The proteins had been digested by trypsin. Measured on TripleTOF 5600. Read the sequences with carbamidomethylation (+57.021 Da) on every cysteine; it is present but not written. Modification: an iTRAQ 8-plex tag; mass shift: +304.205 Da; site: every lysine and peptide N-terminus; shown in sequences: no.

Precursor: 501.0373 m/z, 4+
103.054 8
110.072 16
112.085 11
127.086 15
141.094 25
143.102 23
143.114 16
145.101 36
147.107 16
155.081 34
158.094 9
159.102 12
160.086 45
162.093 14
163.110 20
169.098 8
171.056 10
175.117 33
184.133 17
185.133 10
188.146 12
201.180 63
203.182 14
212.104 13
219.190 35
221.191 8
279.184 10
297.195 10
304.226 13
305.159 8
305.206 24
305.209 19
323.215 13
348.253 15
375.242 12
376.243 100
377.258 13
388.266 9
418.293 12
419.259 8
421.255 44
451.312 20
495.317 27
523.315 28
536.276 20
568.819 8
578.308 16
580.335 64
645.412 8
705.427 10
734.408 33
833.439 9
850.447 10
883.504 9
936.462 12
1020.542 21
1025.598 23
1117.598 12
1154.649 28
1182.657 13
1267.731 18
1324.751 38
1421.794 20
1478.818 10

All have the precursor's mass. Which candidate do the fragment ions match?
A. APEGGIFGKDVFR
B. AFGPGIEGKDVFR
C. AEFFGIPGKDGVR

(B)
Matched b and y ion counts: 5 for A, 13 for B and 2 for C.

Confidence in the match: 0.99
Assigned peaks:
| m/z | ion |
|---|---|
| 112.085 | Imm-R-NH3 |
| 127.086 | internal GP-CO |
| 155.081 | internal GP |
| 158.094 | y1-NH3 |
| 175.117 | y1 |
| 305.159 | y2-NH3 |
| 305.209 | cleaved tag |
| 348.253 | a1 |
| 376.243 | b1 |
| 421.255 | y3 |
| 495.317 | a2 |
| 523.315 | b2 |
| 536.276 | y4 |
| 568.819 | y7-H2O++ |
| 580.335 | b3 |
| 734.408 | b5 |
| 1025.598 | y6 |
| 1154.649 | y7 |
| 1267.731 | y8 |
| 1324.751 | y9 |
| 1421.794 | y10 |
| 1478.818 | y11 |